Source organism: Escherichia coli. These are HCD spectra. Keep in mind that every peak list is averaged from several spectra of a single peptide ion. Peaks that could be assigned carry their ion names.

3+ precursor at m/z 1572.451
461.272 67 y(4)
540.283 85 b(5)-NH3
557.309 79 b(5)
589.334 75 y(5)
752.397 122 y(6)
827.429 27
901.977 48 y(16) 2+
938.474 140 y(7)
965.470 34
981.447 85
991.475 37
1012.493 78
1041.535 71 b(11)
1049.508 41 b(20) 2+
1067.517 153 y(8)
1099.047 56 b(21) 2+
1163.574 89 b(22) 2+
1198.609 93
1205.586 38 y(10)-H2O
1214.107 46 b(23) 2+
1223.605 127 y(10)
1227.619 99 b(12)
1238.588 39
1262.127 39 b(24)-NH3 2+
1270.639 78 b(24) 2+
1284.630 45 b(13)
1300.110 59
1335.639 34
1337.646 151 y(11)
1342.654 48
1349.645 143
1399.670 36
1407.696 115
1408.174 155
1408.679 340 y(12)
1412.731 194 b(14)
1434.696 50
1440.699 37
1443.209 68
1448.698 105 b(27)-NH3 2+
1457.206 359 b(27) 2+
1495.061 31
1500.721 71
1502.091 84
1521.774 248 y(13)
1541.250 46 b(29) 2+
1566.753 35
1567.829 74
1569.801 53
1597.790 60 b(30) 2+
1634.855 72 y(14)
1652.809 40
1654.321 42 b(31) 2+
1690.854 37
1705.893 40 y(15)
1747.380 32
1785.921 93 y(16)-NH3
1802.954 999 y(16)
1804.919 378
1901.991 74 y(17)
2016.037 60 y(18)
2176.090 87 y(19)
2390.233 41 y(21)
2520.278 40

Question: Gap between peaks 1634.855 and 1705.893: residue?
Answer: The gap comes to 71.038. The residue that fits is alanine (A), residue mass 71.037.

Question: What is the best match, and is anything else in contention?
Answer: SKPPFPATSGAWGKPTC[+57.0215]VNNVETLC[+57.0215]NVPAILANGVEWYQNISK
Reliability: 0.99
Other candidates: n/a